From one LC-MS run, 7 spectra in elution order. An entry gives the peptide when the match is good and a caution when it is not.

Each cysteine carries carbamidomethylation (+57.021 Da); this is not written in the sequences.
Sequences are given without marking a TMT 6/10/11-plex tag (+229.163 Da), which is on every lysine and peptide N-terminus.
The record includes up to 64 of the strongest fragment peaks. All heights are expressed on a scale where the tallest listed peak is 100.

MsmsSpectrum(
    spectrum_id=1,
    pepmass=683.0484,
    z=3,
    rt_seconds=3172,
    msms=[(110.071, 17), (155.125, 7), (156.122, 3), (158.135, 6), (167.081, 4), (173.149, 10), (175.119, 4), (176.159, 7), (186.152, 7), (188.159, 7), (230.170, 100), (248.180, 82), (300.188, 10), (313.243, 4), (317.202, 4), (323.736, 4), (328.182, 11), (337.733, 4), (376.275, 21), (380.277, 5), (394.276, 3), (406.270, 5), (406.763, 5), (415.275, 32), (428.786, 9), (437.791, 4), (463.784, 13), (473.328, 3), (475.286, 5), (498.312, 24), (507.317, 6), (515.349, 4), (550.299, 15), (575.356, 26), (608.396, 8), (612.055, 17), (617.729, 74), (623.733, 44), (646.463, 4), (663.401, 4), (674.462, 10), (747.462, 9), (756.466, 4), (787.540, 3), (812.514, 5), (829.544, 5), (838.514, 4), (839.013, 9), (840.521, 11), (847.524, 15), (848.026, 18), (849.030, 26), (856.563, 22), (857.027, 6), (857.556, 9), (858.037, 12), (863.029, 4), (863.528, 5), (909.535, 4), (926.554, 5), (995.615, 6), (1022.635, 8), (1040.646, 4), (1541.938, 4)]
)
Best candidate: SKLS[+79.9663]PS[+79.9663]PSLRK - 0.95
Assignments: y1 = 376.28, y5 = 829.54, y5 2+ = 415.28, b1 = 317.20, b2 = 674.46, b2 2+ = 337.73, b3 = 787.54, b3 2+ = 394.28, y2-NH3 = 515.35, y5-NH3 = 812.51, y5-H2O 2+ = 406.27, y5-NH3 2+ = 406.76, y7-H3PO4 = 995.62, y7-H3PO4 2+ = 498.31, b4-H3PO4 = 856.56, b4-H3PO4 2+ = 428.79, a2 = 646.46, intact tag = 230.17

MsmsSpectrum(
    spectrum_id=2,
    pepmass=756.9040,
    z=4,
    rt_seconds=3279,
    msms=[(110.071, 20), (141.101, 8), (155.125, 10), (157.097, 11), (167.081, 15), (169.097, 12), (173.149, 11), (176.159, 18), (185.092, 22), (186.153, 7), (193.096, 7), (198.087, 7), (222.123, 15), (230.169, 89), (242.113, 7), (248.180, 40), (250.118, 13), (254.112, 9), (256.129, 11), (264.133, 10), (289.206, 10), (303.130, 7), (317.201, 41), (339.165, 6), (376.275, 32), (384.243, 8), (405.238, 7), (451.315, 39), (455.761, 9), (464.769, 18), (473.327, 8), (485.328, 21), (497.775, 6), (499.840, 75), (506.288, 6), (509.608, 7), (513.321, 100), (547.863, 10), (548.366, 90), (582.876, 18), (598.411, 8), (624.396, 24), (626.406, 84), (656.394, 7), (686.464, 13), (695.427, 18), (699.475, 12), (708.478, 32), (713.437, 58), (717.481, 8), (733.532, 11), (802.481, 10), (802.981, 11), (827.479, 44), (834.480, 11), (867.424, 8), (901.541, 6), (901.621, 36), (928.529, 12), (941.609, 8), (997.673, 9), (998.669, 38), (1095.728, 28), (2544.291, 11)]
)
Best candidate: SPVLSNTTTEPASTM[+15.9949]S[+79.9663]PPPAKK - 0.99
Assignments: y1 = 376.28, y2 = 733.53, y4 = 901.62, y4 2+ = 451.32, y5 = 998.67, y5 2+ = 499.84, y6 = 1095.73, y6 2+ = 548.37, b1 = 317.20, b3 = 513.32, b4 = 626.41, b5 = 713.44, b6 = 827.48, b7 = 928.53, y7-H3PO4 2+ = 582.88, y8-H3PO4 2+ = 656.39, y12-H3PO4 2+ = 834.48, b5-H2O = 695.43, a1 = 289.21, a3 = 485.33, a4 = 598.41, PA-CO internal = 141.10, PA internal = 169.10, PAS internal = 256.13, SNT internal = 303.13, intact tag = 230.17

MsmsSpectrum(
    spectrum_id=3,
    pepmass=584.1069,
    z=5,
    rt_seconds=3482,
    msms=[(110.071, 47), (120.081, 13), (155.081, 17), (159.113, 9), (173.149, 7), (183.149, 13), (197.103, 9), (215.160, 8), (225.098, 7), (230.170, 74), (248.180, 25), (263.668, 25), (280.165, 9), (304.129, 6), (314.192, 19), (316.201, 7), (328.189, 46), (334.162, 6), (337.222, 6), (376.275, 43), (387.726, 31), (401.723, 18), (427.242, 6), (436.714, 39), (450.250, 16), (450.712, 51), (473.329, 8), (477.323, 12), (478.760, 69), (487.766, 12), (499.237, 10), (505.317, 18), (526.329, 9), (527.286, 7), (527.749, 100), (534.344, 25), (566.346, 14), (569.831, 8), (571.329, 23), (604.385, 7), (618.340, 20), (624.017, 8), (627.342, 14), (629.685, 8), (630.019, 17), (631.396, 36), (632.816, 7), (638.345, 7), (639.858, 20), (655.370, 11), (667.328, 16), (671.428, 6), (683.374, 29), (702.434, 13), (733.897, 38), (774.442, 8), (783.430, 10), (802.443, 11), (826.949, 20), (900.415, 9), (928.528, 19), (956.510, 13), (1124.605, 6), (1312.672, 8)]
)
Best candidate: RAS[+79.9663]EFPGPLSVTSHGRPEAPGTK - 0.99
Assignments: y1 = 376.28, y2 = 477.32, y3 = 534.34, y4 = 631.40, y4 2+ = 316.20, y5 = 702.43, y7 = 928.53, y9 2+ = 571.33, y10 2+ = 639.86, y11 2+ = 683.37, y12 2+ = 733.90, y13 2+ = 783.43, y14 2+ = 826.95, b5 = 900.42, b5 2+ = 450.71, b6 2+ = 499.24, b7 2+ = 527.75, b9 2+ = 632.82, b3-H3PO4 = 526.33, b3-H3PO4 2+ = 263.67, b4-H3PO4 = 655.37, b4-H3PO4 2+ = 328.19, b5-H3PO4 = 802.44, b5-H3PO4 2+ = 401.72, b6-H3PO4 2+ = 450.25, b7-H3PO4 = 956.51, b7-H3PO4 2+ = 478.76, b8-H3PO4 2+ = 527.29, b10-H3PO4 2+ = 627.34, b10-H2O 2+ = 667.33, PG internal = 155.08, SH-CO internal = 197.10, SH internal = 225.10, imm H = 110.07, imm F = 120.08, intact tag = 230.17

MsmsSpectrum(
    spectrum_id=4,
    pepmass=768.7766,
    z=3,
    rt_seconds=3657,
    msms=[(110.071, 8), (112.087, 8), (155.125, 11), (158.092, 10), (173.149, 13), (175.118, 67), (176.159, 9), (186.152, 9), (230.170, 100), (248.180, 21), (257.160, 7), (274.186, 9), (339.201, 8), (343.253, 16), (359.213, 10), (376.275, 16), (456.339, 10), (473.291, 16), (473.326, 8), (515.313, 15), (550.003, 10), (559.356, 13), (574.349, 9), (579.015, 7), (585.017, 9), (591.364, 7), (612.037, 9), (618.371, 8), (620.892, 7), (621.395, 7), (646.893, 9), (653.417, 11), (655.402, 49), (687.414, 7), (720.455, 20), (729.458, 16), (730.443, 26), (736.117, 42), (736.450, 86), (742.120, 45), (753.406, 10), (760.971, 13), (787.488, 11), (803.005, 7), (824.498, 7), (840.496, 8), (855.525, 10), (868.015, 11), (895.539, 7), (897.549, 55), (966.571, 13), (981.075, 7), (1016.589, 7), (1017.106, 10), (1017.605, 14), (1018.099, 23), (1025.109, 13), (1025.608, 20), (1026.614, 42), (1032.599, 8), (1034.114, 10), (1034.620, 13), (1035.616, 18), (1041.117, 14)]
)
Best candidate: ERSPALKS[+79.9663]PLQSVVVR - 0.99
Assignments: y1 = 175.12, y2 = 274.19, y5 = 559.36, y6 = 687.41, y8 = 897.55, b1 = 359.21, b2 = 515.31, b7 2+ = 620.89, y1-NH3 = 158.09, y2-NH3 = 257.16, y9-H3PO4 = 966.57, y13-H3PO4 2+ = 803.01, b5-NH3 = 753.41, b8-H3PO4 2+ = 655.40, b11-H3PO4 2+ = 824.50, b12-H3PO4 2+ = 868.02, a3 = 574.35, prec-H3PO4 3+ = 736.12, PLQ internal = 339.20, imm R-NH3 = 112.09, intact tag = 230.17, b7 2+ isotope = 621.40, prec-H3PO4 3+ isotope = 736.45

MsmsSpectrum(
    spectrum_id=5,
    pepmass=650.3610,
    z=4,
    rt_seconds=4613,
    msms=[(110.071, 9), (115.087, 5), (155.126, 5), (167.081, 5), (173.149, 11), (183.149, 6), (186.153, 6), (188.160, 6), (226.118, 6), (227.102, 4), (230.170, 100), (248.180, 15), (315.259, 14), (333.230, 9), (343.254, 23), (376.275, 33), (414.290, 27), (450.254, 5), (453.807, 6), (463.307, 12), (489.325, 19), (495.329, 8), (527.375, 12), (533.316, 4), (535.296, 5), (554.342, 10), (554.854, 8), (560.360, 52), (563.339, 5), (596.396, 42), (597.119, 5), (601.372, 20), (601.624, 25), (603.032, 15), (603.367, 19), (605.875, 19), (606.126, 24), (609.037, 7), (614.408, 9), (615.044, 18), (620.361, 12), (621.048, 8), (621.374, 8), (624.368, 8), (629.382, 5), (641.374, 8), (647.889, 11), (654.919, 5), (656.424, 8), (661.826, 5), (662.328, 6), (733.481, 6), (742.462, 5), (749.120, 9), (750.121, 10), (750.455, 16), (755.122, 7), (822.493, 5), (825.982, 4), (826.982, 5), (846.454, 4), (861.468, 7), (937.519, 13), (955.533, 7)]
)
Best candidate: LALS[+79.9663]PEDKPIRLS[+79.9663]PSK - 0.98
Assignments: y1 = 376.28, y2 = 463.31, y3 = 560.36, b1 = 343.25, b2 = 414.29, b3 = 527.38, y4-H3PO4 = 629.38, y5-H3PO4 = 742.46, y8-H3PO4 2+ = 554.85, y9-H3PO4 2+ = 733.48, b4-H3PO4 = 596.40, b6-H3PO4 = 822.49, b7-H3PO4 = 937.52, b8-H3PO4 2+ = 647.89, a1 = 315.26, intact tag = 230.17

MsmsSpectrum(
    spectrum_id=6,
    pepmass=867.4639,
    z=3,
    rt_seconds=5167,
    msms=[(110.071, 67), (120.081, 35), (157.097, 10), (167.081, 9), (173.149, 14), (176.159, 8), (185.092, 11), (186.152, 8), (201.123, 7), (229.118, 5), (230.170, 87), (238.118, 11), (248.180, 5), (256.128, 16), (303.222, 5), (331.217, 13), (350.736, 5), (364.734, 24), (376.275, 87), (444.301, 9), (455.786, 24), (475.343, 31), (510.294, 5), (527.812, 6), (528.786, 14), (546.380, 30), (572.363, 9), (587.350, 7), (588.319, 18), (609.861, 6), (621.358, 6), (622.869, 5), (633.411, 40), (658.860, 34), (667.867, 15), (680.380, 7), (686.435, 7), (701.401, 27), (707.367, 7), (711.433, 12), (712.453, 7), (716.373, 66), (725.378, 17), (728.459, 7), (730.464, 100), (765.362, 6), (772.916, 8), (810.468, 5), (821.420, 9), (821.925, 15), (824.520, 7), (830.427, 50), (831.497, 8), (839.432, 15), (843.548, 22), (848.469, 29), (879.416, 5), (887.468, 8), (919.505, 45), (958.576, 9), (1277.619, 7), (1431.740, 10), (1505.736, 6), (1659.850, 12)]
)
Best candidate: TLQRLS[+79.9663]SGFDDIDLPSAVK - 0.95
Assignments: y1 = 376.28, y2 = 475.34, y3 = 546.38, y4 = 633.41, y5 = 730.46, y6 = 843.55, y7 = 958.58, b1 = 331.22, b2 = 444.30, b3 = 572.36, b4 = 728.46, b4 2+ = 364.73, b11 2+ = 765.36, b13 2+ = 879.42, y5-H2O = 712.45, b4-NH3 = 711.43, b5-NH3 = 824.52, b6-H3PO4 2+ = 455.79, b8-H3PO4 2+ = 527.81, b10-H3PO4 2+ = 658.86, b11-H3PO4 = 1431.74, b11-H3PO4 2+ = 716.37, b12-H3PO4 2+ = 772.92, b13-H3PO4 = 1659.85, b13-H3PO4 2+ = 830.43, a1 = 303.22, PS-CO internal = 157.10, PS-H2O internal = 167.08, PS internal = 185.09, DI-CO internal = 201.12, DI internal = 229.12, PSA-H2O internal = 238.12, PSA internal = 256.13, imm F = 120.08, intact tag = 230.17

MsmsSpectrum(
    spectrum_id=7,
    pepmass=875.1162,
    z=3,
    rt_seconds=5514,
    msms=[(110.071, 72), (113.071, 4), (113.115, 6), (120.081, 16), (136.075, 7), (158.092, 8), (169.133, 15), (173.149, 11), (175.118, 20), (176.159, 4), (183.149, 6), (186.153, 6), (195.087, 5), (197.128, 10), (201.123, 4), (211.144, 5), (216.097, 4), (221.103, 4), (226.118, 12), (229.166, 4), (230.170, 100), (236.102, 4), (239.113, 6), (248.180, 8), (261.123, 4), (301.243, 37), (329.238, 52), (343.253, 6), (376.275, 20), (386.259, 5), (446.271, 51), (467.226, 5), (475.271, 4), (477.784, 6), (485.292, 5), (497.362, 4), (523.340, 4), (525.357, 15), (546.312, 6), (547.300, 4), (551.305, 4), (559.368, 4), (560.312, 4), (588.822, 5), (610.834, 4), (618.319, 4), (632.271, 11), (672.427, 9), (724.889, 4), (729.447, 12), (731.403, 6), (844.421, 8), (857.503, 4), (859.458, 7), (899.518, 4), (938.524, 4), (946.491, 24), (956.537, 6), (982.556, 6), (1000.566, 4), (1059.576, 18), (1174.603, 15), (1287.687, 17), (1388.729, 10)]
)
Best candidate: VPVFGTS[+79.9663]THTLDISQLGDLGTR - 0.45; else VPVFGT[+79.9663]STHTLDISQLGDLGTR - 0.40; else VPVFGTST[+79.9663]HTLDISQLGDLGTR - 0.10
Too few site-determining ions to place the modification firmly.
Assignments (best match): y1 = 175.12, y4 = 446.27, y6 = 618.32, y7 = 731.40, y8 = 859.46, y9 = 946.49, y10 = 1059.58, y11 = 1174.60, y12 = 1287.69, y13 = 1388.73, b1 = 329.24, b3 = 525.36, b4 = 672.43, b5 = 729.45, y1-NH3 = 158.09, b7-H3PO4 = 899.52, b8-H3PO4 = 1000.57, a1 = 301.24, a3 = 497.36, PV-CO internal = 169.13, PV internal = 197.13, IS internal = 201.12, SQ internal = 216.10, TH-H2O internal = 221.10, TH internal = 239.11, HTLD internal = 467.23, imm H = 110.07, imm F = 120.08, intact tag = 230.17

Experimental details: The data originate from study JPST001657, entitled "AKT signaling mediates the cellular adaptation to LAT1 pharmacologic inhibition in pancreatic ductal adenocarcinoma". Sample species: Homo sapiens. Digestion of the proteins employed trypsin. Spectra were acquired on Q Exactive.